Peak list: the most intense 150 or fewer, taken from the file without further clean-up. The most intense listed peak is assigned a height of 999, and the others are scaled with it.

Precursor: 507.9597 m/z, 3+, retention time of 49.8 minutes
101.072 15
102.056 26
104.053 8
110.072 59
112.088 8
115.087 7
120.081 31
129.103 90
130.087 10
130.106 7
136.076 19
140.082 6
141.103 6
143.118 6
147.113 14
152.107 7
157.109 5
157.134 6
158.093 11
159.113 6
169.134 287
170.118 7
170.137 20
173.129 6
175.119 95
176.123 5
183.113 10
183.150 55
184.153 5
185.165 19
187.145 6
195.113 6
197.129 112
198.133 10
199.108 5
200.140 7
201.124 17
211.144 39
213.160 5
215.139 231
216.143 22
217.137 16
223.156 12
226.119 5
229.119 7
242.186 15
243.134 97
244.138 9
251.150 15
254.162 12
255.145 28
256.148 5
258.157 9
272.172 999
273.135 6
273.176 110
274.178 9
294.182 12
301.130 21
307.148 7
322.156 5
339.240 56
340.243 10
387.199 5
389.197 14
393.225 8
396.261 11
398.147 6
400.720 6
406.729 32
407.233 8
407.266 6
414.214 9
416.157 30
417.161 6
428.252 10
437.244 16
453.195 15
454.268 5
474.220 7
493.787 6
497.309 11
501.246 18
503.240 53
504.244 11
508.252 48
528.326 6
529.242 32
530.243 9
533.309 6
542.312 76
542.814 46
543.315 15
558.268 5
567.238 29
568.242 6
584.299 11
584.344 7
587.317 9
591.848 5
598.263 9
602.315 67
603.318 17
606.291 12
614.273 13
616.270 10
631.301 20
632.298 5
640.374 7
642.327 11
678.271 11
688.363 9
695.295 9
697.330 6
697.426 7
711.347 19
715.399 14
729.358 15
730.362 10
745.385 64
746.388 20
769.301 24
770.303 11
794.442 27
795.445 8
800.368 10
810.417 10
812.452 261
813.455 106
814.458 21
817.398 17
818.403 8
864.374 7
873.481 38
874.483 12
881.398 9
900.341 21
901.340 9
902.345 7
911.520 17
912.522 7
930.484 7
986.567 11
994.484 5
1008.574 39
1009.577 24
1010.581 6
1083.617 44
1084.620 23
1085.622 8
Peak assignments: 175.12 y(1) | 272.17 y(2) | 387.20 y(3) | 587.32 y(5) | 688.36 y(6) | 745.39 y(7) | 873.48 y(8) | 437.24 y(8)(2+) | 986.57 y(9) | 493.79 y(9)(2+) | 1083.62 y(10) | 542.31 y(10)(2+) | 591.85 y(11)(2+) | 640.37 y(12)(2+) | 243.13 b(2) | 157.11 y(1)-H2O | 158.09 y(1)-NH3 | 254.16 y(2)-H2O | 255.15 y(2)-NH3 | 533.31 y(10)-H2O(2+) | 215.14 a(2) | 169.13 int(PV-CO) | 173.13 int(SL-CO) | 183.11 int(SL-H2O) | 183.15 int(PL-CO) | 197.13 int(PV) | 201.12 int(SL) | 211.14 int(PL) | 229.12 int(LD) | 242.19 int(LK) | 294.18 int(PVP) | 339.24 int(PLK) | 396.26 int(PLKG) | 407.27 int(PVPL) | 497.31 int(PLKGT) | 584.34 int(PLKGTS) | 102.06 imm E | 112.09 imm R-NH3 | 170.14 int(PV-CO)+i | 176.12 y(1)+i | 184.15 int(PL-CO)+i | 198.13 int(PV)+i | 216.14 a(2)+i | 244.14 b(2)+i | 256.15 y(2)-NH3+i | 273.18 y(2)+i | 274.18 y(2)+2i | 340.24 int(PLK)+i | 542.81 y(10)(2+)+i | 543.32 y(10)(2+)+2i | 746.39 y(7)+i | 874.48 y(8)+i | 1084.62 y(10)+i | 1085.62 y(10)+2i
Best hit: LEPVPLKGTSLDPR
Confidence in the match: 99%
Runners-up: none
Chemical formula: C68H116N18O21 | Theoretical neutral mass: 1520.8562 Da | Error: +0.7 ppm | Species: Homo sapiens | Order not fixed by the main ion series: L1-E2, S10-L11

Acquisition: The sample was obtained from Homo sapiens. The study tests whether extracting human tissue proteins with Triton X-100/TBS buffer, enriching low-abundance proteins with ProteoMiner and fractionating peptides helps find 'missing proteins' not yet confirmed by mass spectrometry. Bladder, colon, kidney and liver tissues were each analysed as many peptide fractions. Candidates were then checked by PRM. Sample details: material: bladder tissue; method: LC-MS/MS, Q Exactive HF. The protein sample was treated with trypsin for digestion. The experiment used HCD for fragmentation.